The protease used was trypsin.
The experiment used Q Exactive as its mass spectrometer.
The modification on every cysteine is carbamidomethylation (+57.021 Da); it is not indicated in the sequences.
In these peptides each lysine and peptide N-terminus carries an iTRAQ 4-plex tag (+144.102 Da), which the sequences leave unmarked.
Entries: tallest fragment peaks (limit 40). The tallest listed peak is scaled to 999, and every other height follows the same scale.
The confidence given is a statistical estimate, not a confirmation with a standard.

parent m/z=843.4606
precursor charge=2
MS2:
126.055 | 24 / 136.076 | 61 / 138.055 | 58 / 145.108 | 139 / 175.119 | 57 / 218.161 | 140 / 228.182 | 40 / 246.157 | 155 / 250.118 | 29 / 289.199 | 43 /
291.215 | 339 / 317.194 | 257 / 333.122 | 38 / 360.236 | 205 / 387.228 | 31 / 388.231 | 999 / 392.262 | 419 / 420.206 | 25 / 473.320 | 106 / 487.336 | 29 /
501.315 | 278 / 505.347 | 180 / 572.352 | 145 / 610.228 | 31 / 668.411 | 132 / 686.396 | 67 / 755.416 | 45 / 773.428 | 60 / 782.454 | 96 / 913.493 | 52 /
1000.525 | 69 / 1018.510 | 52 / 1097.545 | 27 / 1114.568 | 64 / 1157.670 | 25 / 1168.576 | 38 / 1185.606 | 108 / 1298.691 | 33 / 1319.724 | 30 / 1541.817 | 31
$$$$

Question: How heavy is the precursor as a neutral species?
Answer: (m/z − 1.00728) × 2 = 1684.907 Da.

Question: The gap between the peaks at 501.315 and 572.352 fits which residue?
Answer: Here the gap is 71.037, a match for alanine (A) with its residue mass of 71.037.

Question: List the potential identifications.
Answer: TAAIANSMNYLTK (0.99)

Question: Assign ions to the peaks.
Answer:
136.076: imm Y
145.108: tag ion
218.161: a1+
246.157: b1+
289.199: a2+
291.215: y1+
317.194: b2+
333.122: internal NSM
360.236: a3+
388.231: b3+
392.262: y2+
473.320: a4+
487.336: y3-H2O+
501.315: b4+
505.347: y3+
572.352: b5+
668.411: y4+
686.396: b6+
755.416: b7-H2O+
773.428: b7+
782.454: y5+
913.493: y6+
1000.525: y7+
1018.510: b9+
1097.545: y8-NH3+
1114.568: y8+
1168.576: y9-NH3+
1185.606: y9+
1298.691: y10+

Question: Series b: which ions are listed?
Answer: b1, b2, b3, b4, b5, b6, b7 and b9.